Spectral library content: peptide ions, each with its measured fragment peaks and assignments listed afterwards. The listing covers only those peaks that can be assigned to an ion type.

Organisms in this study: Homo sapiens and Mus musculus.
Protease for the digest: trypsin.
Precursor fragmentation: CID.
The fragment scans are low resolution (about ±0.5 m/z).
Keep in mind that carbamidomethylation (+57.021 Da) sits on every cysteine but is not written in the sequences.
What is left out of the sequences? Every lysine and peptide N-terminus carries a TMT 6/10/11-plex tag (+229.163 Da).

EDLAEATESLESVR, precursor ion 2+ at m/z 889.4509
(359.1,1757) [b1] (474.3,10000) [b2]
(475.2,1484) [b2 isotope] (587.4,2250) [b3 or y11-H2O++]
(658.4,1489) [b4] (690.3,4175) [y6]
(787.4,5596) [b5] (788.3,1198) [b5 isotope]
(858.1,5522) [b6] (880.4,5562) [parent-H2O++]
(920.2,1443) [y8] (959.4,1348) [b7]
(991.4,4219) [y9] (1070.4,1349) [b8-H2O]
(1088.4,2693) [b8] (1089.5,1163) [b8 isotope]
(1120.3,3083) [y10] (1121.4,1357) [y10 isotope]
(1175.6,1387) [b9] (1191.3,3311) [y11]
(1192.4,2041) [y11 isotope] (1270.5,1283) [b10-H2O]
(1304.4,7510) [y12] (1305.4,3130) [y12 isotope]
(1417.3,3064) [b11] (1418.3,1030) [b11 isotope]
(1419.3,2988) [y13]
Confidence: almost certain, 99%

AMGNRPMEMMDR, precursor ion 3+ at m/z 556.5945
(175.2,1588) [y1] (380.2,2421) [b5++]
(432.0,864) [b2] (455.2,697) [y7++]
(489.2,495) [b3] (550.7,2661) [parent-H2O+++]
(552.1,1097) [y4] (603.2,468) [b4]
(624.4,1145) [b9++] (690.1,1132) [b10++]
(742.4,923) [b5-NH3] (743.4,275) [b5-NH3 isotope]
(747.7,10000) [b11++]
Confidence: almost certain, 99%

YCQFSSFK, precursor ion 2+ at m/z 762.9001
(376.2,3745) [y1] (377.2,1198) [y1 isotope]
(393.2,1982) [b1] (523.2,1631) [y2]
(553.3,2250) [b2] (610.3,2791) [y3]
(663.1,1082) [b3-H2O] (681.4,2235) [b3]
(697.2,3948) [y4] (698.4,1262) [y4 isotope]
(753.9,10000) [parent-H2O++] (828.4,3801) [b4]
(844.1,2625) [y5] (845.1,1322) [y5 isotope]
(915.3,2177) [b5] (955.4,962) [y6-NH3]
(972.3,1755) [y6] (984.3,896) [b6-H2O]
(1002.3,1321) [b6] (1132.2,4080) [y7]
(1133.3,2306) [y7 isotope] (1149.4,2844) [b7]
Confidence: almost certain, 99%

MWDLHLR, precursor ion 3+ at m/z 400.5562
(175.1,334) [y1] (213.2,3298) [y3++]
(269.7,10000) [y4++] (288.4,3052) [y2]
(361.2,375) [b1] (394.6,2102) [parent-H2O+++]
(425.2,2448) [y3] (426.1,526) [y3 isotope]
(456.9,669) [b5++] (538.3,315) [y4]
(539.2,111) [y4 isotope] (662.2,7031) [b3]
(775.4,597) [b4]
Confidence: almost certain, 99%

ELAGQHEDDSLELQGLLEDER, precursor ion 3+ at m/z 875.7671
(304.2,1226) [y2] (433.3,839) [b6++]
(548.2,874) [y4] (656.1,1242) [b10++]
(661.1,2490) [y5] (703.9,4067) [b11-H2O++]
(728.4,1538) [b5] (777.4,10000) [b12++]
(831.3,4211) [y7] (832.2,2520) [y7 isotope]
(834.4,3630) [b13++] (898.3,4111) [b14++]
(926.7,2817) [b15++] (949.9,1011) [y16++]
(959.3,2146) [y8] (983.5,4419) [b16++]
(1039.8,1617) [b17++] (1072.5,2957) [y9]
(1073.5,2183) [y9 isotope] (1104.3,1888) [b18++]
(1161.8,3782) [b19++] (1201.4,1434) [y10]
(1202.5,1245) [y10 isotope]
Confidence: almost certain, 99%

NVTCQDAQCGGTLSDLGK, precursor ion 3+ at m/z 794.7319
(376.3,1387) [y1] (433.1,7534) [y2]
(434.1,1713) [y2 isotope] (443.3,718) [b2]
(546.3,1777) [y3] (653.9,1643) [b9++]
(661.3,2404) [y4] (748.4,4527) [y5]
(761.4,1875) [b12++] (788.7,765) [parent-H2O+++]
(818.0,1366) [b13++] (861.5,2306) [y6 or b14++]
(920.1,1725) [y15++] (947.4,960) [b6]
(966.4,1131) [b16-H2O++] (975.9,10000) [b16++]
(1004.2,4852) [b17++] (1019.4,873) [y8]
(1076.4,814) [y9] (1146.4,1424) [b8]
(1219.7,765) [y10-NH3]
Confidence: almost certain, 99%